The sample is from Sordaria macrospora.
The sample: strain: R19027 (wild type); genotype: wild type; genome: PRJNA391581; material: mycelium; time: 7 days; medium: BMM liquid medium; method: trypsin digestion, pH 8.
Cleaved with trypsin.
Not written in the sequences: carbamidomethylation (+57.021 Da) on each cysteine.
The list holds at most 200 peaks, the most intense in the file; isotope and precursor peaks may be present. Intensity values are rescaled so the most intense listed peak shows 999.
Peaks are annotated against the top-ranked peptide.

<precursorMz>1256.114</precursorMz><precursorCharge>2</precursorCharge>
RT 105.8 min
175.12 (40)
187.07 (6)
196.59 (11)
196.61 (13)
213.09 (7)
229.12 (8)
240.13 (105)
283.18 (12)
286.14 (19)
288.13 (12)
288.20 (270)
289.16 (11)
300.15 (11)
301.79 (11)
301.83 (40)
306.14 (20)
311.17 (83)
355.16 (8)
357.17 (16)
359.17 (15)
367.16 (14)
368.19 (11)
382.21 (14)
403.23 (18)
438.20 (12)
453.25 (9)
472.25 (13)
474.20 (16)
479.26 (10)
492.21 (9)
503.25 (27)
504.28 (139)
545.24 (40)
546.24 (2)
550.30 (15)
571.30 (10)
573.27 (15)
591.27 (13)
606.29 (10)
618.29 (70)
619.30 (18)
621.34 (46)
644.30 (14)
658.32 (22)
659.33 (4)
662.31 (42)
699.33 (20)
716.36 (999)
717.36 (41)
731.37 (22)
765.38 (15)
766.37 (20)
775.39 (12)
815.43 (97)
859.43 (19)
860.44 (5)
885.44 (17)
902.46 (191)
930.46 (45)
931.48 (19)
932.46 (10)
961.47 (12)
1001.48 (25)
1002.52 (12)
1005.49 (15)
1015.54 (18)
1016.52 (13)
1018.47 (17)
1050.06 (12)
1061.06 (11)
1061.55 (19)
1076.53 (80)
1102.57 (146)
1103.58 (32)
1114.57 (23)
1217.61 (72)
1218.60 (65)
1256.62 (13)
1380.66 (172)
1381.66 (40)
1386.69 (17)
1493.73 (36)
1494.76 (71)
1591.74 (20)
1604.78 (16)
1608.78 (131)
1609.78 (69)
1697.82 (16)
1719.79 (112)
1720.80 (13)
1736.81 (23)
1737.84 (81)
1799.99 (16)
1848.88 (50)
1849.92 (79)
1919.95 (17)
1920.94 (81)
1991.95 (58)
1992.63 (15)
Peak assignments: y1 = 175.12, b2 = 187.07, internal PD = 213.09, b3 = 286.14, internal SFA-H2O = 288.13, y2 = 288.20, internal SFA = 306.14, b4-H2O = 355.16, internal LQD = 357.17, y3 = 403.23, y4 = 504.28, b6-H2O = 573.27, b6 = 591.27, b7-H2O = 644.30, b7 = 662.31, y6-NH3 = 699.33, y6 = 716.36, y6+i = 717.36, b8 = 775.39, y7 = 815.43, b9-H2O = 885.44, y8 = 902.46, y9 = 1015.54, b10 = 1018.47, y10 = 1102.57, y10+i = 1103.58, y11 = 1217.61, y22-H2O^2 = 1218.60, y12 = 1380.66, y12+i = 1381.66, y13 = 1493.73, b15-H2O = 1591.74, y14 = 1608.78, y14+i = 1609.78, y15-NH3 = 1719.79, y15-NH3+i = 1720.80, y15 = 1736.81, y16 = 1849.92, y17 = 1920.94, y18 = 1991.95
Assignment: GEVSFAALQDLYDSLSVPDTDIR
Estimated probability: 0.99
Formula: C110H171N27O40 | Calculated mass: 2510.2177 Da | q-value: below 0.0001 | Measured neutral mass: 2510.213 Da | Order not fixed by the main ion series: G1-E2, S4-F5, P18-D19